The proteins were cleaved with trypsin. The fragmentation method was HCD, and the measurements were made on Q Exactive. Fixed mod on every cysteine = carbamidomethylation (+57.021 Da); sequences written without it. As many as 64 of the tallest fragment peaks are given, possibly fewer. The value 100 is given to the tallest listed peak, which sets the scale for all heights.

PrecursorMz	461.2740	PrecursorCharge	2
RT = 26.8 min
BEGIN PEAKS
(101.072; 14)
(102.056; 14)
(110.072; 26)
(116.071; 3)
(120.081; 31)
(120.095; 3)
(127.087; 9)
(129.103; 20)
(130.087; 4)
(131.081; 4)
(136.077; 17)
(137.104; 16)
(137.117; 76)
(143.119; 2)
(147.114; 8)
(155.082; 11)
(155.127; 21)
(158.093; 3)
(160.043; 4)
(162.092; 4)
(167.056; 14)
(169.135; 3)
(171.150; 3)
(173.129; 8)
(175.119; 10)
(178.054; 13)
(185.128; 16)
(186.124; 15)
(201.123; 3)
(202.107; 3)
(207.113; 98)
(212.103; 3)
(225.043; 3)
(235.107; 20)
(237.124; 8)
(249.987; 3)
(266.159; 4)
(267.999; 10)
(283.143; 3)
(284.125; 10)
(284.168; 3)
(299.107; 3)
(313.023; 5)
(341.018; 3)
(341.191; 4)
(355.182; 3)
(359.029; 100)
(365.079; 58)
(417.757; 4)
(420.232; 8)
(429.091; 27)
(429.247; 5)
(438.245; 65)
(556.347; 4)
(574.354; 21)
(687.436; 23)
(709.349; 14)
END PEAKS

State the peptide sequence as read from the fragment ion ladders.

Neutral precursor mass: 920.533 Da, from m/z 461.2740 at charge 2+.

Stepping through the y ions from the C-terminus, beginning from water plus a proton (19.018):
y1 155.127: +136.109 = K(+8.01)
y2 284.168: +129.041 = E
y3 341.191: +57.023 = G
y4 438.245: +97.054 = P
y5 574.354: +136.109 = K(+8.01)
y6 687.436: +113.082 = L/I
The whole peptide (MH+) lies 234.10 above the last y ion, matching tentatively A + Y, or F + S, or H + P, order unknown

Putting the steps together: {234.10}LK(+8)PGEK(+8). This is not a full sequence. I and L are not distinguished.

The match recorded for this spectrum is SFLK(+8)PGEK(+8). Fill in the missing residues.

234.10 Da is SF, whose residues add up to 234.100.
Its calculated mass is 920.530 Da, and the precursor gives 920.533.

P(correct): 99%
Peak identities:
  102.06 Imm-E
  120.08 Imm-F
  137.12 y1-H2O
  155.13 y1
  207.11 a2
  235.11 b2
  266.16 y2-H2O
  284.13 PGE internal
  284.17 y2
  341.19 y3
  417.76 y7++
  420.23 y4-H2O
  438.25 y4
  556.35 y5-H2O
  574.35 y5
  687.44 y6